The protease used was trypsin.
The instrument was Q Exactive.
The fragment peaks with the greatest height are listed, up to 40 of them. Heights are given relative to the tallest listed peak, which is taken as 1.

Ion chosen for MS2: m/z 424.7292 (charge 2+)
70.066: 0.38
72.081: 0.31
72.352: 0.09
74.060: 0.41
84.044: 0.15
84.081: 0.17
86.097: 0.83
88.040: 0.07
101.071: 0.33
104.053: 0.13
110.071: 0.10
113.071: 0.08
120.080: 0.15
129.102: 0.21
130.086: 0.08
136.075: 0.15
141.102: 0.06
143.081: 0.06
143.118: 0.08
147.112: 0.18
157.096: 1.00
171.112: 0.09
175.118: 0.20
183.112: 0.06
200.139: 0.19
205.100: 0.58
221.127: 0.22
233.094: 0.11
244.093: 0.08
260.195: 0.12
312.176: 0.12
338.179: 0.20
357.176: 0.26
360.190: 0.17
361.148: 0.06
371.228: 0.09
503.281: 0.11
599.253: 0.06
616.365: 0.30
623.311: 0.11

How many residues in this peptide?
7 residues.

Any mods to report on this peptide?
Negative.

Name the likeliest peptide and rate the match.
TMLDQIK (confidence 98%)

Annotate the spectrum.
a1 = 74.060, immonium Q-NH3 = 84.044, immonium K-NH3 = 84.081, immonium L/I = 86.097, immonium D = 88.040, immonium Q = 101.071, immonium M = 104.053, y1-H2O = 129.102, y1-NH3 = 130.086, y1 = 147.112, a2 = 205.100, b2 = 233.094, y2 = 260.195, internal LDQ = 357.176, y3-NH3 = 371.228, y4 = 503.281, y5 = 616.365

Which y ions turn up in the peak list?
y1, y2, y4 and y5.

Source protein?
Ribulose-phosphate 3-epimerase (cbbE, A0A0K2G709), residues 163 to 169.

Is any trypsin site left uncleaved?
Missed cleavages: none.